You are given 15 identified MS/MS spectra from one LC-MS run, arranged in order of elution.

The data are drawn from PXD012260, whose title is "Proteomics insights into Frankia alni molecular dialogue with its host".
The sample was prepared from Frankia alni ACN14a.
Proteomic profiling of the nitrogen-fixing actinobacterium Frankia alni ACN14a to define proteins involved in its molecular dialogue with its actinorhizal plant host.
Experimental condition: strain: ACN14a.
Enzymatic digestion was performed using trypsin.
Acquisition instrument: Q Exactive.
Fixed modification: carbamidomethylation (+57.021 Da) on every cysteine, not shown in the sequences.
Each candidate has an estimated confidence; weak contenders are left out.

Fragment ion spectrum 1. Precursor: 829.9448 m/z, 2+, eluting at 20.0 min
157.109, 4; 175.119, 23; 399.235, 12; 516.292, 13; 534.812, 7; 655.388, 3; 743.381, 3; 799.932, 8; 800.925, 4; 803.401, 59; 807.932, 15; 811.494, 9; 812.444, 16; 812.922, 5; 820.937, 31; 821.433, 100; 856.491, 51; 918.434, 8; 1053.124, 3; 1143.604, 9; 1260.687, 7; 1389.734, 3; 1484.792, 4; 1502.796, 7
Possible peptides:
* RIETLKDGTEAVGNR [90%]
Identified fragments:
157.109 → y1-H2O
175.119 → y1
399.235 → b3
516.292 → y5
743.381 → y14-NH3²⁺
803.401 → y8
820.937 → parent-H2O²⁺
821.433 → parent-NH3²⁺
856.491 → b7
918.434 → y9
1143.604 → b10
1484.792 → b14
1502.796 → y14

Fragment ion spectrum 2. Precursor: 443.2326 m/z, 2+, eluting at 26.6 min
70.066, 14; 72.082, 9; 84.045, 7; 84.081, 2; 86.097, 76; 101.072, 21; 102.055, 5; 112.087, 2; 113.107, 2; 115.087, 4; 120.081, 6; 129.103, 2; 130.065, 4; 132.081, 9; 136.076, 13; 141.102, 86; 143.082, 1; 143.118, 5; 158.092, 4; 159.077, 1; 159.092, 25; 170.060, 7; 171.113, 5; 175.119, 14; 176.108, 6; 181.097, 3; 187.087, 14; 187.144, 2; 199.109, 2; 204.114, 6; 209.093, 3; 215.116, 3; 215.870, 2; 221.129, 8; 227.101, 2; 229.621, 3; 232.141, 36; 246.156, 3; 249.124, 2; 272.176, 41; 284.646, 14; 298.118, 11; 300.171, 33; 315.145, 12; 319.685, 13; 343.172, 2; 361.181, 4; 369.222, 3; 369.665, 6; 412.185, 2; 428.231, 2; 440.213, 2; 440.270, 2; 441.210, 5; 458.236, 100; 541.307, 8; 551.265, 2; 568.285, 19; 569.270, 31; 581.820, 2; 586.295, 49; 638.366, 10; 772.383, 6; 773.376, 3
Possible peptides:
* IWQPEGR [99%]
Identified fragments:
70.066 → immonium P
84.045 → immonium E-H2O
86.097 → immonium L/I
101.072 → immonium Q
102.055 → immonium E
112.087 → immonium R-NH3
158.092 → y1-NH3
159.092 → immonium W
175.119 → y1
199.109 → internal PE-CO
209.093 → internal PE-H2O
215.116 → y2-NH3
227.101 → internal PE
229.621 → y4²⁺
232.141 → y2
272.176 → a2
284.646 → y5-H2O²⁺
300.171 → b2
315.145 → internal WQ
343.172 → y3-H2O
361.181 → y3
412.185 → internal QPEG
428.231 → b3
441.210 → y4-NH3
458.236 → y4
568.285 → y5-H2O
569.270 → y5-NH3
586.295 → y5

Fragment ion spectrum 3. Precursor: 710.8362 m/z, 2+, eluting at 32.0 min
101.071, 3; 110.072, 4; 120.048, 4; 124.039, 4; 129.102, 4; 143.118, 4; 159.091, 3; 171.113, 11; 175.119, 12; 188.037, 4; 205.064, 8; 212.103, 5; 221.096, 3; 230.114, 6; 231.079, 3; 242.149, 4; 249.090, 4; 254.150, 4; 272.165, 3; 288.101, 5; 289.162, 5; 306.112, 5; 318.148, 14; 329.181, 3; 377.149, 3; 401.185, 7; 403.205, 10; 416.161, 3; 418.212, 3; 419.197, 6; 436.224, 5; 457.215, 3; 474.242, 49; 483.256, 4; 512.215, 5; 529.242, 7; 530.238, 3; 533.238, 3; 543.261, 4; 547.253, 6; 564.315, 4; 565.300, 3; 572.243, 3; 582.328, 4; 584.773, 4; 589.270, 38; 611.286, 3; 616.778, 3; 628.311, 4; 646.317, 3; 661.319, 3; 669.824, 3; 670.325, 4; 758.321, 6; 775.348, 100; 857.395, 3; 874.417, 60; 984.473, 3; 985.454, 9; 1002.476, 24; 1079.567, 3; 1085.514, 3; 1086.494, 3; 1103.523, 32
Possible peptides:
* LGM[+15.9949]TQVWDANNR [99%]
Identified fragments:
101.071 → immonium Q
143.118 → a2
159.091 → immonium W
171.113 → b2
175.119 → y1
205.064 → internal GM[+15.9949]
212.103 → internal TQ-H2O
221.096 → internal M[+15.9949]T-CO
230.114 → internal TQ
231.079 → internal M[+15.9949]T-H2O
249.090 → internal M[+15.9949]T
254.150 → b3-CH4SO
288.101 → internal GM[+15.9949]T-H2O
289.162 → y2
306.112 → internal GM[+15.9949]T
318.148 → b3
329.181 → internal TQV
377.149 → internal M[+15.9949]TQ
401.185 → b4-H2O
403.205 → y3
419.197 → b4
457.215 → y4-NH3
474.242 → y4
483.256 → b5-CH4SO
529.242 → b5-H2O
543.261 → y9-H2O²⁺
547.253 → b5
572.243 → y5-NH3
582.328 → b6-CH4SO
589.270 → y5
616.778 → y10-H2O²⁺
628.311 → b6-H2O
646.317 → b6
758.321 → y6-NH3
775.348 → y6
857.395 → y7-NH3
874.417 → y7
984.473 → y8-H2O
985.454 → y8-NH3
1002.476 → y8
1085.514 → y9-H2O
1086.494 → y9-NH3
1103.523 → y9

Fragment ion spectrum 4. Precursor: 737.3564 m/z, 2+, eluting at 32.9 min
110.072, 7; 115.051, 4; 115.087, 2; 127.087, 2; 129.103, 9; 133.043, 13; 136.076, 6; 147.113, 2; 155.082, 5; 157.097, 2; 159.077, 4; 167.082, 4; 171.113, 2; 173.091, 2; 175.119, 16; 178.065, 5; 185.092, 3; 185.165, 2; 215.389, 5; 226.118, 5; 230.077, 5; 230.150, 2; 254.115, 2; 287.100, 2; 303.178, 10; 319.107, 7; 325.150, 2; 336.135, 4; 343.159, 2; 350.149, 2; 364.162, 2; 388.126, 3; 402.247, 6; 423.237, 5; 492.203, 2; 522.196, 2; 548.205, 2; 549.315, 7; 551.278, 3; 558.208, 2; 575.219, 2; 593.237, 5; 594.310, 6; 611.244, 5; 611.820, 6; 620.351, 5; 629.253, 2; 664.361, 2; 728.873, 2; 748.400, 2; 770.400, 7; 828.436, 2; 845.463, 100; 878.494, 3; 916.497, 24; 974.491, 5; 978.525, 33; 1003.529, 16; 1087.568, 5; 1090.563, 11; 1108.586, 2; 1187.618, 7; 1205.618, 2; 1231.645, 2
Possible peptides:
* GGDGPSSAPQAFVGAR [99%]
Identified fragments:
115.051 → b2
127.087 → internal GP-CO
129.103 → internal VG-CO
155.082 → internal GP
157.097 → internal VG
159.077 → internal SA
167.082 → internal PS-H2O
175.119 → y1
185.092 → internal PS
226.118 → internal PQ
230.077 → b3
287.100 → b4
303.178 → y3
343.159 → internal PSSA
402.247 → y4
423.237 → y8²⁺
549.315 → y5
594.310 → y12²⁺
611.244 → b8-H2O
620.351 → y6
629.253 → b8
828.436 → y8-NH3
845.463 → y8
916.497 → y9
1003.529 → y10
1090.563 → y11
1187.618 → y12

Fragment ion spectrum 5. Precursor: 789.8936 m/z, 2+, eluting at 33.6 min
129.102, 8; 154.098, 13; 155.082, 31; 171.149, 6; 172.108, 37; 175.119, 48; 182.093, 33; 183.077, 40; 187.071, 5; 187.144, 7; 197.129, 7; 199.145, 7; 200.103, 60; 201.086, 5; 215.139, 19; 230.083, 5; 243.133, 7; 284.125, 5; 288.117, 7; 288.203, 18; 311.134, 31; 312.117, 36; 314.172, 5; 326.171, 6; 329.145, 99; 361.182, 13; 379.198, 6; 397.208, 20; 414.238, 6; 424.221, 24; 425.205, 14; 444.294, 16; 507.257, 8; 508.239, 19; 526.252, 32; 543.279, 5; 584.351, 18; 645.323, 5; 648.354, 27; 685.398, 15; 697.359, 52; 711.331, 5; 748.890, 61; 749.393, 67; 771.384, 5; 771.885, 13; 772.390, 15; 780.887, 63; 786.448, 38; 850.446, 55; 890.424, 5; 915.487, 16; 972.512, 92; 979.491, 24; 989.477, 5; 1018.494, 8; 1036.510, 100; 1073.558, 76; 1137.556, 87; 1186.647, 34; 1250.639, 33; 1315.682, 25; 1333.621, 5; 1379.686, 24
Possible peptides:
* QAELTGETTGM[+15.9949]GVLR [99%]
Identified fragments:
172.108 → a2
175.119 → y1
182.093 → b2-H2O
183.077 → b2-NH3
187.071 → internal GE
187.144 → internal LT-CO
197.129 → internal LT-H2O
200.103 → b2
201.086 → internal AE
215.139 → internal LT
243.133 → internal EL
288.117 → internal TGE
288.203 → y2
311.134 → b3-H2O
312.117 → b3-NH3
314.172 → internal AEL
329.145 → b3
424.221 → b4-H2O
425.205 → b4-NH3
444.294 → y4
526.252 → b5-NH3
543.279 → b5
584.351 → y6-CH4SO
648.354 → y6
685.398 → y7-CH4SO
711.331 → b7-H2O
749.393 → y7
780.887 → parent-H2O²⁺
786.448 → y8-CH4SO
850.446 → y8
915.487 → y9-CH4SO
972.512 → y10-CH4SO
979.491 → y9
1018.494 → y10-H2O
1036.510 → y10
1073.558 → y11-CH4SO
1137.556 → y11
1186.647 → y12-CH4SO
1250.639 → y12
1315.682 → y13-CH4SO
1379.686 → y13

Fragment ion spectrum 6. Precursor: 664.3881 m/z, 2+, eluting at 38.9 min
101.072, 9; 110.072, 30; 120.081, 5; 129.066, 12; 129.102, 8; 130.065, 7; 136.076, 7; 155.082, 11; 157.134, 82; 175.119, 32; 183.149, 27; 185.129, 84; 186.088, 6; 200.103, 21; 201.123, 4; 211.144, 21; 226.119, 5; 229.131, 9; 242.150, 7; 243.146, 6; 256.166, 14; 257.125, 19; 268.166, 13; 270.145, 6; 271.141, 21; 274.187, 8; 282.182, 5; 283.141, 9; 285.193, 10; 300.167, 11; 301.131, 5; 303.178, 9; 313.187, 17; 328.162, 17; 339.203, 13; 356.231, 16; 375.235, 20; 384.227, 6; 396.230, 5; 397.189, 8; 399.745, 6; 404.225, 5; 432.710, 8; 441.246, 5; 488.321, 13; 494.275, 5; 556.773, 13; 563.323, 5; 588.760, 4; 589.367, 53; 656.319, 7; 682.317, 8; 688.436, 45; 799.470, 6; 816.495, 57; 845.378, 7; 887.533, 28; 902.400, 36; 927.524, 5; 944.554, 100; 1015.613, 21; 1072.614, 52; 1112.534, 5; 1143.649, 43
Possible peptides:
* ALAGAGAQVTITVR [99%]
Identified fragments:
101.072 → immonium Q
129.066 → internal AG
157.134 → a2
175.119 → y1
185.129 → b2
186.088 → internal GAG
200.103 → internal AQ
201.123 → internal VT
242.150 → internal LAG
256.166 → b3
257.125 → internal GAQ
274.187 → y2
285.193 → a4
313.187 → b4
328.162 → internal AGAQ
356.231 → a5
375.235 → y3
384.227 → b5
399.745 → y7-H2O²⁺
441.246 → b6
488.321 → y4
494.275 → b7-H2O
563.323 → y12-H2O²⁺
589.367 → y5
688.436 → y6
799.470 → y7-NH3
816.495 → y7
887.533 → y8
927.524 → y9-NH3
944.554 → y9
1072.614 → y11
1143.649 → y12

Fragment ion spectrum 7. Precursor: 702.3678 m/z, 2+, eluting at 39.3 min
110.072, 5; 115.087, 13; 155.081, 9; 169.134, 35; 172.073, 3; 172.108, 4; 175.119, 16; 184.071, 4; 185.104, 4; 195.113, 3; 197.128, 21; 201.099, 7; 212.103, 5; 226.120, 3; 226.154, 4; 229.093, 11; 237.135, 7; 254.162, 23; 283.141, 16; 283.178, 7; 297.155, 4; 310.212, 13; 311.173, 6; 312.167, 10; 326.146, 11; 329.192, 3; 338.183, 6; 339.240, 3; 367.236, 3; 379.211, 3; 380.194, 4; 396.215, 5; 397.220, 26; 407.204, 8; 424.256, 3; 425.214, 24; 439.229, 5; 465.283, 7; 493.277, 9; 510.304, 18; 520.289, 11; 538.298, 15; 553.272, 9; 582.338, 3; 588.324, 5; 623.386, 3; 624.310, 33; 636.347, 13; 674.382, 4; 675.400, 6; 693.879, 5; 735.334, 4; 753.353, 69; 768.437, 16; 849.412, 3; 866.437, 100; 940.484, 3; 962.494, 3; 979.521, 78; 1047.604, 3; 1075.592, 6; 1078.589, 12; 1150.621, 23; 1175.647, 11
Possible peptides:
* GGGGPVLIEANTYR [99%]
Identified fragments:
155.081 → internal GP
169.134 → internal PV-CO
172.073 → b3
175.119 → y1
197.128 → internal PV
201.099 → a4
212.103 → internal GGP
229.093 → b4
310.212 → internal PVL
311.173 → internal GGPV
326.146 → b5
338.183 → y2
367.236 → internal GPVL
397.220 → a6
407.204 → b6-H2O
425.214 → b6
439.229 → y3
510.304 → a7
520.289 → b7-H2O
538.298 → b7
553.272 → y4
588.324 → y10²⁺
624.310 → y5
636.347 → y12-H2O²⁺
753.353 → y6
849.412 → y7-NH3
866.437 → y7
962.494 → y8-NH3
979.521 → y8
1078.589 → y9
1175.647 → y10

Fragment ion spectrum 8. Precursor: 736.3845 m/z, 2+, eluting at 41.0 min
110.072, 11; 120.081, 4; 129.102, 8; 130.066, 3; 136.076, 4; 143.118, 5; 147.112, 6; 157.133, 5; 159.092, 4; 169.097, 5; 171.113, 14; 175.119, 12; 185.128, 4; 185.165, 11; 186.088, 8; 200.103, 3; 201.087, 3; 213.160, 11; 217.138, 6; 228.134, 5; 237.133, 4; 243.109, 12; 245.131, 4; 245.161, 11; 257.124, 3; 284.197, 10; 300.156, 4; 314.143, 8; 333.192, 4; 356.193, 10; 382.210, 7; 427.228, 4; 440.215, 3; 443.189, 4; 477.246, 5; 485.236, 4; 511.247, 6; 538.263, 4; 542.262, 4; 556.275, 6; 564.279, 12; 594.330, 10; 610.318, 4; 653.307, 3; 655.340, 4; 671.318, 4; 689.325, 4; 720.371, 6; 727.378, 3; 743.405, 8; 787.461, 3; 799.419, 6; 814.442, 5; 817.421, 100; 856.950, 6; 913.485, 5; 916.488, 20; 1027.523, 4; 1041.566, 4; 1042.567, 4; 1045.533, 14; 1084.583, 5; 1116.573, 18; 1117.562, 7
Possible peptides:
* LGGQAEVPGVSGSWK [99%]
Identified fragments:
129.102 → y1-H2O
143.118 → a2
147.112 → y1
159.092 → immonium W
171.113 → b2
186.088 → internal GQ
200.103 → internal QA
201.087 → internal AE
228.134 → b3
243.109 → internal GGQ
257.124 → internal GQA
300.156 → internal AEV
333.192 → y2
356.193 → b4
427.228 → b5
477.246 → y4
485.236 → internal PGVSGS
538.263 → b6-H2O
556.275 → b6
564.279 → y5
655.340 → b7
671.318 → y14-NH3²⁺
720.371 → y7
727.378 → parent-H2O²⁺
799.419 → y8-H2O
817.421 → y8
916.488 → y9
1027.523 → y10-H2O
1045.533 → y10
1116.573 → y11

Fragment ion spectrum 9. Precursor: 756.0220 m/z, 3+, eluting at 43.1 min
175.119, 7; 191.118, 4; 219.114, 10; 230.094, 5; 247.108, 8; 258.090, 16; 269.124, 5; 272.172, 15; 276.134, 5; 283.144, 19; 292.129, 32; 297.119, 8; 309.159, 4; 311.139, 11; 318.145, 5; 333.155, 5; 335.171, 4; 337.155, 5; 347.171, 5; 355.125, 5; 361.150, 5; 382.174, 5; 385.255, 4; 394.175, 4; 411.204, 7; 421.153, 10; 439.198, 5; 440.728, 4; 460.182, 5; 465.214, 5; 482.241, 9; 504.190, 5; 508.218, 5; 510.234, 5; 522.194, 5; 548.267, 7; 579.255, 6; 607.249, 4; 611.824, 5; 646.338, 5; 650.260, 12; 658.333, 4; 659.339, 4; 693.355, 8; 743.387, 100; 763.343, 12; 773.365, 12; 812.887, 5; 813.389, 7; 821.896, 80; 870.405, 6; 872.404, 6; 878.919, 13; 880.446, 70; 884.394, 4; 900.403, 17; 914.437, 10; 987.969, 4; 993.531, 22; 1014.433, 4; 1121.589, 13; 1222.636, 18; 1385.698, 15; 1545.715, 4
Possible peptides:
* GAYFANPCYTQIHPTCIPR [99%]
Identified fragments:
175.119 → y1
191.118 → internal FA-CO
219.114 → internal FA
230.094 → internal PC-CO
258.090 → internal PC
272.172 → y2
283.144 → internal YF-CO
292.129 → b3
311.139 → internal YF
333.155 → internal FAN
382.174 → internal AYF
385.255 → y3
411.204 → a4
421.153 → internal PCY
439.198 → b4
440.728 → y7²⁺
482.241 → a5
510.234 → b5
607.249 → b6-NH3
611.824 → y10²⁺
646.338 → y5
650.260 → internal PCYTQ
693.355 → y11²⁺
743.387 → y6
763.343 → internal PCYTQI
773.365 → y12²⁺
812.887 → y13-H2O²⁺
813.389 → y13-NH3²⁺
821.896 → y13²⁺
870.405 → y14-NH3²⁺
878.919 → y14²⁺
880.446 → y7
914.437 → y15²⁺
987.969 → y16²⁺
993.531 → y8
1121.589 → y9
1222.636 → y10
1385.698 → y11

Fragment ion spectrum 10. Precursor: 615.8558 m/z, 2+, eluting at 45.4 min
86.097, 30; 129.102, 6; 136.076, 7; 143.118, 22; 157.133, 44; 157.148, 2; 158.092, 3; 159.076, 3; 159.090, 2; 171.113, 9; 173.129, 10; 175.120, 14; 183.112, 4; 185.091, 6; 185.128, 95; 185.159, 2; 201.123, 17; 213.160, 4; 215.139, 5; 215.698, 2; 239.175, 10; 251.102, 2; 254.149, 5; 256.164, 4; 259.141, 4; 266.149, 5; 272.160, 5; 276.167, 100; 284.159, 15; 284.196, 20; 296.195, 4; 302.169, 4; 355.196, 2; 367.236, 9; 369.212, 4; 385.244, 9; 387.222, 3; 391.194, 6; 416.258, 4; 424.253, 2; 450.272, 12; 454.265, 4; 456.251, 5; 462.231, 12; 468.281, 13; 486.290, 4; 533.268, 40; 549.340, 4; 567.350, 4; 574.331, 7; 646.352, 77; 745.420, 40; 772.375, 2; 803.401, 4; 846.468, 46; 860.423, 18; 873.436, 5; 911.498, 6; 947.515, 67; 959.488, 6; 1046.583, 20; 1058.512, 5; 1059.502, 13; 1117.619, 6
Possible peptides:
* LAVTTVLAADTR [99%]
Identified fragments:
86.097 → immonium L/I
143.118 → internal AV-CO
157.133 → a2
158.092 → y1-NH3
171.113 → internal AV
173.129 → internal VT-CO
175.120 → y1
183.112 → internal VT-H2O
185.128 → b2
201.123 → internal VT
213.160 → internal VL
254.149 → internal AVT-H2O
259.141 → y2-NH3
272.160 → internal AVT
276.167 → y2
284.159 → internal VTT-H2O
284.196 → b3
302.169 → internal VTT
367.236 → b4-H2O
385.244 → b4
391.194 → y3
462.231 → y4
468.281 → b5-H2O
486.290 → b5
533.268 → y5
567.350 → b6-H2O
646.352 → y6
745.420 → y7
846.468 → y8
947.515 → y9
1046.583 → y10
1117.619 → y11
Another precursor seems to contribute: AIAAGDGFSVVGGGDSAAAVR/3 at m/z 616.65, with b3 256.164, y4 416.258, y6 574.331, y9 803.401, y10 860.423, y11 959.488

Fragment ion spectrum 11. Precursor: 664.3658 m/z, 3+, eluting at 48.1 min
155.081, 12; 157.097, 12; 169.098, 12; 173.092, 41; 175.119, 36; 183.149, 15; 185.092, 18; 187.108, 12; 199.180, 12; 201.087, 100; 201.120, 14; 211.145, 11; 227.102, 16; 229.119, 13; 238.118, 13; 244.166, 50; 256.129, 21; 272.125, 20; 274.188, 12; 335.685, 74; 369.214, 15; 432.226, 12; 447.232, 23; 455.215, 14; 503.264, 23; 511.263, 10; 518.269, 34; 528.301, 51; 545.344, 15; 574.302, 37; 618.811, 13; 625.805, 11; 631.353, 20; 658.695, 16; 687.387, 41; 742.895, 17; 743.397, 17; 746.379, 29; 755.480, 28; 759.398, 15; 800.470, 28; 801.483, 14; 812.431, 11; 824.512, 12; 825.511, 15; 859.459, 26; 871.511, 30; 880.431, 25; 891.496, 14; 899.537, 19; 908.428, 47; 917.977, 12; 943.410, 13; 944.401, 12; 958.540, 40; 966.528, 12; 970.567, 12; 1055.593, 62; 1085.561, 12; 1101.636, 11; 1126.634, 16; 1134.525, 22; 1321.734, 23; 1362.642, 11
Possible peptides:
* RLREDFGFAGSPIAISVR [99%]
Identified fragments:
175.119 → y1
274.188 → y2
335.685 → b5²⁺
369.214 → internal SPIA
511.263 → b8²⁺
545.344 → y5
618.811 → b11²⁺
658.695 → parent-NH3³⁺
755.480 → y7
759.398 → b14²⁺
824.512 → y8-H2O
859.459 → b16²⁺
899.537 → y9
970.567 → y10
1321.734 → y13

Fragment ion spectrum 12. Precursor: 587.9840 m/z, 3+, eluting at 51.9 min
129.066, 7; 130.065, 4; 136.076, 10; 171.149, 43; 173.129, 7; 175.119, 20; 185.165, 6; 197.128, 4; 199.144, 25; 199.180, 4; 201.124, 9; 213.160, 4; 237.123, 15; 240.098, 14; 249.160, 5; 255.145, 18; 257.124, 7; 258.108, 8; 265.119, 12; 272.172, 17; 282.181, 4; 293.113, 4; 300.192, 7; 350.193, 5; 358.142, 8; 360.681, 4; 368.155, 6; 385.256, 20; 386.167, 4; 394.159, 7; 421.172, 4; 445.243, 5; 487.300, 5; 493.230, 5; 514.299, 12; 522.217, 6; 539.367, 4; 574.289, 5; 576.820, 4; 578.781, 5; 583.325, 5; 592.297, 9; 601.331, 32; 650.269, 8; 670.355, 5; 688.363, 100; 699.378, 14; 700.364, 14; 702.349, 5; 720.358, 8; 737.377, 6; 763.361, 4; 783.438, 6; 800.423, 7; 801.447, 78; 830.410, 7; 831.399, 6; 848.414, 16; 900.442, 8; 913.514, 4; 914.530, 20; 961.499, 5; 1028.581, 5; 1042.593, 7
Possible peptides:
* VVTYEQQILSSELPR [99%]
Identified fragments:
136.076 → immonium Y
171.149 → a2
173.129 → internal VT-CO
175.119 → y1
199.144 → b2
201.124 → internal VT
237.123 → internal TY-CO
240.098 → internal EQ-H2O
255.145 → y2-NH3
257.124 → internal QQ
258.108 → internal EQ
265.119 → internal TY
272.172 → y2
282.181 → b3-H2O
293.113 → internal YE
300.192 → b3
368.155 → internal EQQ-H2O
385.256 → y3
386.167 → internal EQQ
394.159 → internal TYE
421.172 → internal YEQ
445.243 → b4-H2O
493.230 → internal VTYE
514.299 → y4
522.217 → internal TYEQ
574.289 → b5-H2O
576.820 → y10-H2O²⁺
583.325 → y5-H2O
592.297 → b5
601.331 → y5
670.355 → y6-H2O
688.363 → y6
702.349 → b6-H2O
720.358 → b6
783.438 → y7-H2O
801.447 → y7
830.410 → b7-H2O
848.414 → b7
914.530 → y8
961.499 → b8
1042.593 → y9

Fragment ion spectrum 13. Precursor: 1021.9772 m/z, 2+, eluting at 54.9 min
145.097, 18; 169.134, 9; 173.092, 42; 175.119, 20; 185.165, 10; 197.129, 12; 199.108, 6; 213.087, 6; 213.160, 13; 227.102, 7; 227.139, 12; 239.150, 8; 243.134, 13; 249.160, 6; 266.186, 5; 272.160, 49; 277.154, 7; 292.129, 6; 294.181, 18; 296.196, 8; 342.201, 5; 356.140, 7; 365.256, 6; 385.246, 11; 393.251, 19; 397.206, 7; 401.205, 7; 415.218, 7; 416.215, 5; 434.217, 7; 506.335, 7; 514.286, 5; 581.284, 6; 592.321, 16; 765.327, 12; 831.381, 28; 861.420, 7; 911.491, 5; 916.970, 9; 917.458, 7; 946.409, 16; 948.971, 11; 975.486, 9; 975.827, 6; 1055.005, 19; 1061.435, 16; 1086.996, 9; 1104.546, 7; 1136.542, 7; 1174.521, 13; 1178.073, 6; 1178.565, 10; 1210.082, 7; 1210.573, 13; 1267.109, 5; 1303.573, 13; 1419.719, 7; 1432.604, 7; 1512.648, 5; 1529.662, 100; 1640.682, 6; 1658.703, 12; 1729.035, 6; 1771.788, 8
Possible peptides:
* TAVLEPEELDDSYFMQR [99%]
Identified fragments:
145.097 → a2
173.092 → b2
175.119 → y1
185.165 → internal VL-CO
199.108 → internal EP-CO
213.160 → internal VL
227.102 → internal EP
243.134 → internal LE
272.160 → b3
342.201 → internal VLE
385.246 → b4
434.217 → y3
514.286 → b5
581.284 → y4
765.327 → y12²⁺
831.381 → y6
946.409 → y7
1061.435 → y8
1174.521 → y9
1303.573 → y10
1432.604 → y11
1529.662 → y12
1640.682 → y13-H2O
1658.703 → y13
1771.788 → y14

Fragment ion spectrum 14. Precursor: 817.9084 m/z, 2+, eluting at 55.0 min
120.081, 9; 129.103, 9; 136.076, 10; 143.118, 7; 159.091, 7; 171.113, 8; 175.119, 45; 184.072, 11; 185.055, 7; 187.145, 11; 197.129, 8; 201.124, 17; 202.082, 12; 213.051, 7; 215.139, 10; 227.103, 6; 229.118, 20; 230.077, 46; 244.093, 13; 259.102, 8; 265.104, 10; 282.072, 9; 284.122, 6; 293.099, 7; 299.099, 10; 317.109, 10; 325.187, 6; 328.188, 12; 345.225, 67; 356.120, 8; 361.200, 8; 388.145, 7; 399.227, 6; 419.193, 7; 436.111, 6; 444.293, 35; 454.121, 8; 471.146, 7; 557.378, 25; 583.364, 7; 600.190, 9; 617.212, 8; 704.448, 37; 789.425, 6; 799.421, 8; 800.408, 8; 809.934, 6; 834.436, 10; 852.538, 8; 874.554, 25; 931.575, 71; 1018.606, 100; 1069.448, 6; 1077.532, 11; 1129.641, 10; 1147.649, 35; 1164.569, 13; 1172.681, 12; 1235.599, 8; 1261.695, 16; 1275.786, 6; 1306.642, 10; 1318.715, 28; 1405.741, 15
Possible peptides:
* NDSGNESGGLFLVGIR [99%]
Identified fragments:
120.081 → immonium F
143.118 → internal GL-CO
171.113 → internal GL
175.119 → y1
202.082 → a2
213.051 → b2-NH3
230.077 → b2
244.093 → internal NE
259.102 → internal SGN
299.099 → b3-H2O
317.109 → b3
345.225 → y3
356.120 → b4-H2O
388.145 → internal SGNE
444.293 → y4
471.146 → b5-NH3
557.378 → y5
600.190 → b6-NH3
617.212 → b6
704.448 → y6
874.554 → y8
931.575 → y9
1018.606 → y10
1129.641 → y11-H2O
1147.649 → y11
1261.695 → y12
1318.715 → y13
1405.741 → y14

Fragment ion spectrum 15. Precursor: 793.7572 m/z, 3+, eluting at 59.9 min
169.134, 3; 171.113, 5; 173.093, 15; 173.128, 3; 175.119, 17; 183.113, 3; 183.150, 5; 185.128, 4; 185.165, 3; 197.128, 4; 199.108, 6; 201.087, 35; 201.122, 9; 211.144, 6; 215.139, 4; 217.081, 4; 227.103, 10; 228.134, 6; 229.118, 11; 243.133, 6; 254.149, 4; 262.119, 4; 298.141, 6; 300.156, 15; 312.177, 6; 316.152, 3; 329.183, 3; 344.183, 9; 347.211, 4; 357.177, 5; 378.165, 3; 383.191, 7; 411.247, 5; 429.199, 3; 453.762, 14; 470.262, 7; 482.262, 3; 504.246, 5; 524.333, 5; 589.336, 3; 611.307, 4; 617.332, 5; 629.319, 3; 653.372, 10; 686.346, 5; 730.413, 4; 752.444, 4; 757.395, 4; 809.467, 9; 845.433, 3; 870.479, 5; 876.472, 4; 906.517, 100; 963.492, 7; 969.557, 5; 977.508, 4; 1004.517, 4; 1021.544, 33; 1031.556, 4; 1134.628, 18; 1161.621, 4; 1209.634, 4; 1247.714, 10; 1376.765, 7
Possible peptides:
* AEVESLFGGLELIDPGVELVHR [99%]
Identified fragments:
171.113 → internal GL
173.093 → a2
173.128 → internal SL-CO
175.119 → y1
183.113 → internal SL-H2O
201.087 → b2
201.122 → internal SL
215.139 → internal LE-CO
217.081 → internal ES
228.134 → internal GGL
229.118 → internal EV
243.133 → internal LE
254.149 → internal PGV
262.119 → internal FGG
298.141 → internal VES-H2O
300.156 → b3
312.177 → y2
316.152 → internal VES
357.177 → internal GGLE
383.191 → internal IDPG
411.247 → y3
429.199 → b4
453.762 → y8²⁺
524.333 → y4
611.307 → b6-H2O
629.319 → b6
653.372 → y5
752.444 → y6
809.467 → y7
906.517 → y8
1004.517 → y9-NH3
1021.544 → y9
1031.556 → y19-H2O²⁺
1134.628 → y10
1247.714 → y11
1376.765 → y12